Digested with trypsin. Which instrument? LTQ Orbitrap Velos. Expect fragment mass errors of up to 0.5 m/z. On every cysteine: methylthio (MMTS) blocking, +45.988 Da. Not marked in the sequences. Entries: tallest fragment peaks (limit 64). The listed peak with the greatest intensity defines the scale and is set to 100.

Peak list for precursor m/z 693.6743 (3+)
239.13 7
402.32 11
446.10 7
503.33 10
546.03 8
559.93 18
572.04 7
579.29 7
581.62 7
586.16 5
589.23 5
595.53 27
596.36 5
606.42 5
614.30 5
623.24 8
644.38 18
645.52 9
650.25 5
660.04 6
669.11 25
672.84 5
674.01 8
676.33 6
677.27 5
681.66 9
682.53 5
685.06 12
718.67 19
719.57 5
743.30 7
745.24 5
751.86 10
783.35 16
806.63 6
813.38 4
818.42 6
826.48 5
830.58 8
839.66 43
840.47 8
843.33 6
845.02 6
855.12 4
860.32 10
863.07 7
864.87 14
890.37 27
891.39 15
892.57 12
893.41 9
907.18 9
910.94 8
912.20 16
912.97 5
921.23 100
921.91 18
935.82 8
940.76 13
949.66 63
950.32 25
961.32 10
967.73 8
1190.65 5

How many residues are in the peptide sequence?
Residues: 18.

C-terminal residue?
Tyrosine [Y].

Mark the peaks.
y2 +GY = 239.13 | y3 +Y = 402.32 | y5 +EL = 644.38 | y6 +V = 743.30 | y8 +AF = 961.32 | b9++ = 503.33 | b10++ +L = 559.93 | b11++ +A = 595.53 | b12++ +F = 669.11 | b13++ +V = 718.67 | b14++ +E = 783.35 | b15++ +L = 839.66 | b16++ +Y = 921.23 | b17++ +G = 949.66 | b16-H2O++ = 912.20 | y7 or b8 = 890.37 | b17-H2O++ or b17-NH3++ = 940.76 | y5 iso1 = 645.52

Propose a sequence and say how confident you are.
YRDIGDGLDLAFVELYGY
Confidence: 0.99

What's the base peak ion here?
Assignment for m/z 921.23: b16++, i.e. the first 16 residues (YRDIGDGLDLAFVELY), charge 2+.